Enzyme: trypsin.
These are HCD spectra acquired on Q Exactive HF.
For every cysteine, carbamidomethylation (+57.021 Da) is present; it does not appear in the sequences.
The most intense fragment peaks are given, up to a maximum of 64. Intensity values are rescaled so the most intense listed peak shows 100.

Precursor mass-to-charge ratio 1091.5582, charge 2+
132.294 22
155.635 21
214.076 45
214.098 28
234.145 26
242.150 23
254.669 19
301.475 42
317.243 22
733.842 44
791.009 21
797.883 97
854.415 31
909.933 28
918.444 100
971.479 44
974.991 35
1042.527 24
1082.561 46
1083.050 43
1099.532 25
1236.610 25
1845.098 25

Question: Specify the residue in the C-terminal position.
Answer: K, lysine.

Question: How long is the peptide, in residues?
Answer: 19 residues in total.

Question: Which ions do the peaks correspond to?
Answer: 234.15: y2, 971.48: b8, 1042.53: b9, 1099.53: b10, 1236.61: b11, 733.84: b13^2, 797.88: b14^2, 854.42: b15^2, 918.44: b16^2, 974.99: b17^2, 909.93: b16-NH3^2, 1082.56: prec-H2O^2, 1083.05: prec-NH3^2, 242.15: internal-QL

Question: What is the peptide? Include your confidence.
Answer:
* TEELNREVAGHTEQLQISK [99%]

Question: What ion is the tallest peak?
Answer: m/z 918.444 is b16^2: the first 16 residues (TEELNREVAGHTEQLQ), charge 2+.

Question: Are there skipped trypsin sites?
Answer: The enzyme failed to cut after R6, giving a count of 1.

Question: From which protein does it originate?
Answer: Keratin, type I cytoskeletal 19 (A0A480NN13), residues 283 to 301 (other genes whose proteins hold it: 4).